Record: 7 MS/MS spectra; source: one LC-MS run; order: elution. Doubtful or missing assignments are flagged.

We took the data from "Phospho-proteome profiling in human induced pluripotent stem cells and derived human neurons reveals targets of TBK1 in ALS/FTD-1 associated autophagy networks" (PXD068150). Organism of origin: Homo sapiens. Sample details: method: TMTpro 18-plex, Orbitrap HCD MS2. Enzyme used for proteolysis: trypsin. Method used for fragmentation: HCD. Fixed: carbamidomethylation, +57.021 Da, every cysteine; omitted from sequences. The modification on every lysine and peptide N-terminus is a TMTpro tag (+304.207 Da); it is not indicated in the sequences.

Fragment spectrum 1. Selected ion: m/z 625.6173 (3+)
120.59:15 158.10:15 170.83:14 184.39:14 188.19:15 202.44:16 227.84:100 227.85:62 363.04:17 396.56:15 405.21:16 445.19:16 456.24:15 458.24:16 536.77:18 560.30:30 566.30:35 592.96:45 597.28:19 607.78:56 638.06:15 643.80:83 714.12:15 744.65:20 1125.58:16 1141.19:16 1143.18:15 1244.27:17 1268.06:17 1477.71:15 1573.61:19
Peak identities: none
Ranked matches: no reliable match

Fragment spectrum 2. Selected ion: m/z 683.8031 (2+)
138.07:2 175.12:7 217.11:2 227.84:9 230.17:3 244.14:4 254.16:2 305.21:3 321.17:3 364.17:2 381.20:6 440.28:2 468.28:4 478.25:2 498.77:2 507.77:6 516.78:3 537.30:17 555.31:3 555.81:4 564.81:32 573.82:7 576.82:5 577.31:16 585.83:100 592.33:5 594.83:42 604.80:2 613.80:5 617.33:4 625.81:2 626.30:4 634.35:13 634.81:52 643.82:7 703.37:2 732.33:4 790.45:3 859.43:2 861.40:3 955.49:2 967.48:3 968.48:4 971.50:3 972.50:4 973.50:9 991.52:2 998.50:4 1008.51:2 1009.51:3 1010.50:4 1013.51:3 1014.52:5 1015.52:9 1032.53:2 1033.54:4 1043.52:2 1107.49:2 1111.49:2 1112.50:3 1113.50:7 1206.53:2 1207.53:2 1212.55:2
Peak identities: {"y1+ +R": 175.12, "b1+ +Y": 468.28, "b3+ +S[+79.9663]P": 732.33, "y2-H3PO4+": 244.14, "y3-H3PO4+": 381.20, "b2-H3PO4+": 537.30, "b3-H3PO4+": 634.35, "b4-H3PO4+": 790.45, "a1+": 440.28, "precursor-H3PO4++": 634.81, "intact tag": 305.21}
Ranked matches:
1. YS[+79.9663]PRHS[+79.9663]R (90%)

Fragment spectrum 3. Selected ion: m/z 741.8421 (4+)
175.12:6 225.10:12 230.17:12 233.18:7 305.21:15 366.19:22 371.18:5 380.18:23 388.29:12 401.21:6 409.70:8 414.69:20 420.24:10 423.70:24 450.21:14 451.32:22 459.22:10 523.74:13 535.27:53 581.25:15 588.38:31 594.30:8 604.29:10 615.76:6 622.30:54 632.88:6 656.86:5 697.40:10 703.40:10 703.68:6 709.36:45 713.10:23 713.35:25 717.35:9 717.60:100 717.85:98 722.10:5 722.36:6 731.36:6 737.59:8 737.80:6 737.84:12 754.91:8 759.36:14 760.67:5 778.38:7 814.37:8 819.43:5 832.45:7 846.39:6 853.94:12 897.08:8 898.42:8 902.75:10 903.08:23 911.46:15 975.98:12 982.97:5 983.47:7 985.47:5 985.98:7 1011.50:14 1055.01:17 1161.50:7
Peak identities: none
Ranked matches: no peptide assigned

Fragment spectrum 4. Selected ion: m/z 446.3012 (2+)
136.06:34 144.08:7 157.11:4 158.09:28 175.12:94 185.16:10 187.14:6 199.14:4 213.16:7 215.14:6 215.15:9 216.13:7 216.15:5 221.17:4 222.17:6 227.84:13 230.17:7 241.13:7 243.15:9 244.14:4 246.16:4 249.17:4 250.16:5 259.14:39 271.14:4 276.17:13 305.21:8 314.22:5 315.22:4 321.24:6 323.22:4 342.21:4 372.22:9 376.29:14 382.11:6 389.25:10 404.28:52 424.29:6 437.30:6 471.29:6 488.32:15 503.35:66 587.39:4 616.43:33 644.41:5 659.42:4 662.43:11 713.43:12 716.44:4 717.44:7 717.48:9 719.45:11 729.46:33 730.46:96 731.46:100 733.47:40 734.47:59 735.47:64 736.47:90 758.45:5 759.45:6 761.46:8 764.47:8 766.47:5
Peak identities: none
Ranked matches: no peptide assigned

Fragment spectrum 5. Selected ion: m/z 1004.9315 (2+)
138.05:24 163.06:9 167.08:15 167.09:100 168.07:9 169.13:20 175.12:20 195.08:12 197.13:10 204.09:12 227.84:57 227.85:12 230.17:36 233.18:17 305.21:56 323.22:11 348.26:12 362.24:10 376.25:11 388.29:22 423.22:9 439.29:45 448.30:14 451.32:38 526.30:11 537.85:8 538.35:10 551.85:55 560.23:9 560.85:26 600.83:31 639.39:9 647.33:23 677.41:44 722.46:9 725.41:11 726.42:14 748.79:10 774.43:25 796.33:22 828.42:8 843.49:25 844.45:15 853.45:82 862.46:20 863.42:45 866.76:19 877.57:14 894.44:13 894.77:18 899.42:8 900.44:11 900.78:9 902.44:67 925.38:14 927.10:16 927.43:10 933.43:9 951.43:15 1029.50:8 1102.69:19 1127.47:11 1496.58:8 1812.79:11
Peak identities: none
Ranked matches: no confident match

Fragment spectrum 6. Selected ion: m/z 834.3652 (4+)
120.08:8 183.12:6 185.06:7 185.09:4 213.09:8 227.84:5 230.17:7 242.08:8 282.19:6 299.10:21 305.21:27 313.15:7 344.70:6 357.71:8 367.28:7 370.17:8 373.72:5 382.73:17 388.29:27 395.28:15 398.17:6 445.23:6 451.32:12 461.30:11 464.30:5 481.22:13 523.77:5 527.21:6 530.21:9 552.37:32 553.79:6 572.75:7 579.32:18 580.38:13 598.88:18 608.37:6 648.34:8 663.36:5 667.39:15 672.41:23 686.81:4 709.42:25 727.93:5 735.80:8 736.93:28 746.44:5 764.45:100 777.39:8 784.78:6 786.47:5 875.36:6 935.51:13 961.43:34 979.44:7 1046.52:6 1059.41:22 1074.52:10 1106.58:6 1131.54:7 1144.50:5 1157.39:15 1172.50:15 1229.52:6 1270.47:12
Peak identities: none
Ranked matches: not identified

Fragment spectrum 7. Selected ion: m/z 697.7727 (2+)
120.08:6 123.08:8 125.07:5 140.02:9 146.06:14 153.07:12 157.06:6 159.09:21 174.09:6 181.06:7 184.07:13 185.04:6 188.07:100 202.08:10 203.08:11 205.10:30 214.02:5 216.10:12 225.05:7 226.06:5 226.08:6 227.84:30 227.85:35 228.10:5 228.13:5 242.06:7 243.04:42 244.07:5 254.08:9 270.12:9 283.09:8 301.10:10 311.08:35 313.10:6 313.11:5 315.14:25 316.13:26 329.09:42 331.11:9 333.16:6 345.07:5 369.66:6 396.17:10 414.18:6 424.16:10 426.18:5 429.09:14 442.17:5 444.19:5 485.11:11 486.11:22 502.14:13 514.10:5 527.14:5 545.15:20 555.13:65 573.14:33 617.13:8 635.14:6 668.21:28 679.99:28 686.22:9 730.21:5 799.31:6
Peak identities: none
Ranked matches: no reliable match